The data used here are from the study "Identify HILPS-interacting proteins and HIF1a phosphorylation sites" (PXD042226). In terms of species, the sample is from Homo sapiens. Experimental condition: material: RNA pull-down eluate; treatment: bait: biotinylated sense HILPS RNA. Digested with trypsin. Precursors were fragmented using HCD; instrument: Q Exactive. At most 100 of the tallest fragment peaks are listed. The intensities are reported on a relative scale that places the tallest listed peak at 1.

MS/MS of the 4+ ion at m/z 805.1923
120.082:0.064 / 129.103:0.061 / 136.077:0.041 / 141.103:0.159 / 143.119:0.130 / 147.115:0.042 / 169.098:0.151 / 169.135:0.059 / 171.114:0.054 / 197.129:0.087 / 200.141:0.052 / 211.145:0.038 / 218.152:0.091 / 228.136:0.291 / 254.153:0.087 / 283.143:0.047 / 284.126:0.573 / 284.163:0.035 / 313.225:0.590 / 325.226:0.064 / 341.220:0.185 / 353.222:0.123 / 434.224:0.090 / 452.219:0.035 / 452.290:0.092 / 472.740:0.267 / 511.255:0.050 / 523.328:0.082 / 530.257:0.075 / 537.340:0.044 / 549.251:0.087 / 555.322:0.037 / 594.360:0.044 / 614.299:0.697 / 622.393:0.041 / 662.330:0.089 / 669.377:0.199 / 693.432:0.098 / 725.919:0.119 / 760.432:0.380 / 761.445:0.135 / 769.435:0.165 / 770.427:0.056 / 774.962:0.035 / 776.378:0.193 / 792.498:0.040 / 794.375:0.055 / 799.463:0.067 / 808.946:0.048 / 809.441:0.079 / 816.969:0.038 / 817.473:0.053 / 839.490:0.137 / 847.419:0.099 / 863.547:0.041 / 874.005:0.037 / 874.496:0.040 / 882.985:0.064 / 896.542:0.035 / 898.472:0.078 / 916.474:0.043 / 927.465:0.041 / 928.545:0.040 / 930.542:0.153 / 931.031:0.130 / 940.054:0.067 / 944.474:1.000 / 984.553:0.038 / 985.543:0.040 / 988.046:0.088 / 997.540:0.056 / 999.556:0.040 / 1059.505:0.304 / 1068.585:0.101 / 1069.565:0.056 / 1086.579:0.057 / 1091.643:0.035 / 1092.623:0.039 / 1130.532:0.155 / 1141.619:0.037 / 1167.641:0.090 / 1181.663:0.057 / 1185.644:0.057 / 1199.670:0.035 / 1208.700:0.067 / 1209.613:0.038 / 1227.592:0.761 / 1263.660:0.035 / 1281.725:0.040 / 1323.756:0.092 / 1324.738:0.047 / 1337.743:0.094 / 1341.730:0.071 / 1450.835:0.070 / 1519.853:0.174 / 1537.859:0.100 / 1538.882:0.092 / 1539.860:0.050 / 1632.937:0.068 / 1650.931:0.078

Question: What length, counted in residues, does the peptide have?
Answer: It contains 32 residues.

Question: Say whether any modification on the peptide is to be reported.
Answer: Negative.

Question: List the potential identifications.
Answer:
  LGGIPVGVVAVETRTVELSIPADPANLDSEAK (firm)

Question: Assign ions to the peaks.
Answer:
* 129.103 = y1-H2O
* 141.103 = internal-PA-CO
* 143.119 = a2
* 147.115 = y1
* 169.098 = internal-PA
* 169.135 = internal-PV-CO
* 171.114 = b2
* 197.129 = internal-PV
* 200.141 = a3
* 211.145 = internal-IP
* 218.152 = y2
* 228.136 = b3
* 254.153 = internal-PVG
* 283.143 = internal-PAN
* 284.126 = internal-PAD
* 313.225 = a4
* 341.220 = b4
* 353.222 = internal-PVGV
* 434.224 = y4
* 452.219 = internal-PADPA
* 452.290 = internal-PVGVV
* 472.740 = y9 2+
* 511.255 = internal-PANLD
* 523.328 = internal-PVGVVA
* 530.257 = y10 2+
* 537.340 = b6
* 549.251 = y5
* 594.360 = b7
* 614.299 = y12 2+
* 662.330 = y6
* 693.432 = b8
* 774.962 = b16 2+
* 776.378 = y7
* 792.498 = b9
* 839.490 = b17 2+
* 847.419 = y8
* 863.547 = b10
* 930.542 = b19-H2O 2+
* 931.031 = b19-NH3 2+
* 944.474 = y9
* 997.540 = y29 3+
* 1059.505 = y10
* 1091.643 = b12
* 1130.532 = y11
* 1227.592 = y12